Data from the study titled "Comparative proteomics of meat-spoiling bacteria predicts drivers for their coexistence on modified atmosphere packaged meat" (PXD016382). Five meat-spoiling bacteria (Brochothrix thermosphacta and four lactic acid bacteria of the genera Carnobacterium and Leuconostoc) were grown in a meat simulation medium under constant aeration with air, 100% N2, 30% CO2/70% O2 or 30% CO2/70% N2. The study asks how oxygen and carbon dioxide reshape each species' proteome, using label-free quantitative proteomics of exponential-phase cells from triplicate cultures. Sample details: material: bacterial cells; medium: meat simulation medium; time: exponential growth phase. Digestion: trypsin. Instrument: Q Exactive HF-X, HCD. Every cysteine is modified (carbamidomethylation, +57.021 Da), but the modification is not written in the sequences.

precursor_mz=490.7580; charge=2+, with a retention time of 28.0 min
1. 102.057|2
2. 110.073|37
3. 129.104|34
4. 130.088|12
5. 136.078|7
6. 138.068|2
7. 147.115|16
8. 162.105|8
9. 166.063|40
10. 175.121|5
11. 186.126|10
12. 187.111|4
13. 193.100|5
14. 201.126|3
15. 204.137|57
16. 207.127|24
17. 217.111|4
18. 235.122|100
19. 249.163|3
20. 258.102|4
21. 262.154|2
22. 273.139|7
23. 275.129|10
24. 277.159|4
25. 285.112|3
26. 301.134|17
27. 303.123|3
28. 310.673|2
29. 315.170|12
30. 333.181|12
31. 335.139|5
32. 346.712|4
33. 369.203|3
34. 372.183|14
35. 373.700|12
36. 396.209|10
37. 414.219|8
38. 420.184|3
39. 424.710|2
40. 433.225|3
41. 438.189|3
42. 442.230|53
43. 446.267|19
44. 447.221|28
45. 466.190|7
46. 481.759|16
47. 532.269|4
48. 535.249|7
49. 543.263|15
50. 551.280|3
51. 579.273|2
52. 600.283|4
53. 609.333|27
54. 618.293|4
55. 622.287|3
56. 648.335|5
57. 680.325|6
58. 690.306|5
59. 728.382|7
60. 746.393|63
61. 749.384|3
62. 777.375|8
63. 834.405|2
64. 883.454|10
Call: PHHYLEGK 99%
Mods: none | Formula: C45H65N13O12 | Explained intensity: 77% | Bonds covered: 7 of 7
Matched peaks:
m/z 147.12: y1 +K
m/z 204.14: y2 +G
m/z 333.18: y3 +E
m/z 446.27: y4 +L
m/z 609.33: y5 +Y
m/z 746.39: y6 +H
m/z 373.70: y6++
m/z 883.45: y7 +H
m/z 442.23: y7++
m/z 235.12: b2 +PH
m/z 372.18: b3 +H
m/z 535.25: b4 +Y
m/z 648.34: b5 +L
m/z 777.38: b6 +E
m/z 834.41: b7 +G
m/z 129.10: y1-H2O
m/z 130.09: y1-NH3
m/z 186.13: y2-H2O
m/z 187.11: y2-NH3
m/z 315.17: y3-H2O
m/z 728.38: y6-H2O
m/z 433.23: y7-H2O++
m/z 217.11: b2-H2O
m/z 207.13: a2
m/z 749.38: a6
m/z 249.16: YL-CO internal
m/z 273.14: HY-CO internal
m/z 275.13: HH internal
m/z 277.16: YL internal
m/z 301.13: HY internal
m/z 414.22: HYL internal
m/z 543.26: HYLE internal
m/z 551.28: HHYL internal
m/z 102.06: imm E
m/z 110.07: imm H
m/z 136.08: imm Y